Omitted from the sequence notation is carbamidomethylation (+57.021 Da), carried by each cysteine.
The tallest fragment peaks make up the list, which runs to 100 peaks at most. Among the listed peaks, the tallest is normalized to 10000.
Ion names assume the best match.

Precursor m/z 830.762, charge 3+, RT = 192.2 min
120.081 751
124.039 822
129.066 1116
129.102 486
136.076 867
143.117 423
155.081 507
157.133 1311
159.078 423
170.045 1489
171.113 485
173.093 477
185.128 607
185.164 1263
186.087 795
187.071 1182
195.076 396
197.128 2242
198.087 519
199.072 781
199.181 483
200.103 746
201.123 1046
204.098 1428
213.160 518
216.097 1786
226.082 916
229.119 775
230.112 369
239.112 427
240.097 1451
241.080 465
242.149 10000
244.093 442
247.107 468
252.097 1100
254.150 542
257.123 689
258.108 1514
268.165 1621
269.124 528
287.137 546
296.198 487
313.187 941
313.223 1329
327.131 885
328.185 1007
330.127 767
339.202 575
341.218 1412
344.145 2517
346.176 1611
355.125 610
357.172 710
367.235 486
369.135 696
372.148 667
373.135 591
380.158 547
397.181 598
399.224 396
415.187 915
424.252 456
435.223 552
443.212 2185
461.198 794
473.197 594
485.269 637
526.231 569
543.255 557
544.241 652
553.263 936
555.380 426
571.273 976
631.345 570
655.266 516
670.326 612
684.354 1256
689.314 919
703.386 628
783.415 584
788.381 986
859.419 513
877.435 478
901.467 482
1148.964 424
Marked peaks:
y2 204.10
y4 461.20
b2 129.07
b3 242.15
b4 341.22
b6 571.27
b7 684.35
y2-H2O 186.09
y2-NH3 187.07
b6-H2O 553.26
a4 313.22
internal QAS-H2O 269.12
internal QAS 287.14
internal AIQ 313.19
internal LVD 328.19
internal VDD 330.13
internal DDI 344.15
internal QEN 372.15
internal ALVD 399.22
internal YTVA 435.22
internal LVDD 443.21
internal SQQE 473.20
immonium Y 136.08
Ranking:
#1 GALVDDIVYTVALTAIQASQQENA (prob. 90%)
PTMs: none; Chemical formula: C108H176N28O39; Theoretical neutral mass: 2489.2649 Da; Explained intensity: 41%; Bonds covered: 7 of 23

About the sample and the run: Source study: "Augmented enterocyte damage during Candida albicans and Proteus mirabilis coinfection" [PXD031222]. The study covers Candida albicans and Proteus mirabilis HI4320. Recorded for this sample: strain: HI4320; medium: KBM cell culture medium; treatment: none (unconditioned medium); time: 5 h. Proteins were proteolysed with trypsin. Acquisition instrument: Q Exactive HF.